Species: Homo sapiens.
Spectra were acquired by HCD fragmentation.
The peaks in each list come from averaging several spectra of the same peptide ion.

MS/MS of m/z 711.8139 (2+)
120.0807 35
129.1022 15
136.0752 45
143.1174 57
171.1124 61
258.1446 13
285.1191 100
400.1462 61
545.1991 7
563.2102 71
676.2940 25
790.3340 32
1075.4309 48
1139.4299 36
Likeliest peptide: LGLSDM[+15.9949]NLYDHE (99%)
Mods: oxidation on M6 | Elemental formula: C60H91N15O23S | Backbone bonds with an ion: 7 of 11 | Organism: Homo sapiens | Residues the ladder does not order: L1-G2, S4-M6, H11-E12
Peak assignments: 285.1191 [y2]; 400.1462 [y3]; 563.2102 [y4]; 676.2940 [y5]; 790.3340 [y6]; 1139.4299 [y9]; 171.1124 [b2]; 545.1991 [y4-H2O]; 1075.4309 [y9-CH4SO]; 143.1174 [a2]; 258.1446 [internal GLS]; 136.0752 [Y immonium]